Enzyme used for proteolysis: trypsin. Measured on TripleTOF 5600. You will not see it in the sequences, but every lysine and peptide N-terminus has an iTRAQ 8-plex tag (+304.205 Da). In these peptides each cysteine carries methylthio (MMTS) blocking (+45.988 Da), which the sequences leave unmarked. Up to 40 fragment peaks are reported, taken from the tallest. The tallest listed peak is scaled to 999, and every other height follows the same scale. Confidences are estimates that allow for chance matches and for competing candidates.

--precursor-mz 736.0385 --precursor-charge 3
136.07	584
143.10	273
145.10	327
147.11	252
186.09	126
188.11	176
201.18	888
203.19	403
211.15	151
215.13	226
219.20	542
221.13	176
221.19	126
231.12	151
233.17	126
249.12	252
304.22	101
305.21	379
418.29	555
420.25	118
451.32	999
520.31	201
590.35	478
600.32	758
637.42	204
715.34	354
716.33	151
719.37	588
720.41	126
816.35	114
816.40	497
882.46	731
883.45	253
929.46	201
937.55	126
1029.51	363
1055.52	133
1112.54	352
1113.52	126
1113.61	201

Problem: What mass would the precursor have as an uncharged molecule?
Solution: From (m/z − 1.00728) × 3 we get 2205.094 Da.

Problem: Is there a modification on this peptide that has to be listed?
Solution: Nope.

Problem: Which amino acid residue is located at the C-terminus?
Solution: Residue: lysine (K).

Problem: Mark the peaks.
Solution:
y1: 451.32
y2: 600.32
y3: 715.34
y4: 816.40
y5: 929.46
b1: 418.29
b3: 590.35
b5: 882.46
b6: 1029.51
b7-H2O: 1112.54
int FT-CO: 221.13
int FT: 249.12
imm. Y: 136.07
whole tag: 305.21

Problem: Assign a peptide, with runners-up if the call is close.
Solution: IGDEYFTFITDCK [very strong, 99%]

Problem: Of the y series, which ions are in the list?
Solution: y1, y2, y3, y4 and y5.

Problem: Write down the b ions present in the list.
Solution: b1, b3, b5 and b6.

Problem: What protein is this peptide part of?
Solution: T-complex protein 1 subunit gamma (CCT3, P49368), residues 355 to 367.

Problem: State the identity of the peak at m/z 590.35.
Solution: The ion at m/z 590.35 is b3, corresponding to the first 3 residues (IGD), charge 1+.